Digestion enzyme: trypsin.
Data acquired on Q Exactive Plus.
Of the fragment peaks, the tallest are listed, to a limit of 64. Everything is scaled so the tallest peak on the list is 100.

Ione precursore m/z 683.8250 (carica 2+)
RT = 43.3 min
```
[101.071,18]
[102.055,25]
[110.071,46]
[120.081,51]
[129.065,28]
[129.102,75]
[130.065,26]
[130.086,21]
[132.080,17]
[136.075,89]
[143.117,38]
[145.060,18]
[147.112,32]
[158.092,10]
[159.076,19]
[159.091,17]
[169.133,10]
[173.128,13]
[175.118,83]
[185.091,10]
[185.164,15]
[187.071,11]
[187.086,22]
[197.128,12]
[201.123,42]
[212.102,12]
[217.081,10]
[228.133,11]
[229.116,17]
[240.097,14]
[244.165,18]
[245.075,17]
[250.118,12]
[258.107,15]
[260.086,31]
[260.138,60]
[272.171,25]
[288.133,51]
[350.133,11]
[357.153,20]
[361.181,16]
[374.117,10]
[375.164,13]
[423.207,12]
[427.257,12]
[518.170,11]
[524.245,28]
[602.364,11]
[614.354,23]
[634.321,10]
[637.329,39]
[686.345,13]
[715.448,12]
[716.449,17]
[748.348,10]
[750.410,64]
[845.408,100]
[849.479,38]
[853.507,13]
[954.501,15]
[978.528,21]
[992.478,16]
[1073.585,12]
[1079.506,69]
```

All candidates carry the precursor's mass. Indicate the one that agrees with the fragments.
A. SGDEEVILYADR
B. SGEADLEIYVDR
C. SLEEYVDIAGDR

A = SGDEEVILYADR. How many b and y ions does each candidate match? 10 for A, 2 for B and 2 for C.

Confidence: high, 99%
Ion assignments: 102.055 = immonium E, 136.075 = immonium Y, 145.060 = b2, 158.092 = y1-NH3, 175.118 = y1, 260.086 = b3, 350.133 = int(YAD), 361.181 = y3, 374.117 = int(DEE), 518.170 = b5, 524.245 = y4, 637.329 = y5, 750.410 = y6, 849.479 = y7, 978.528 = y8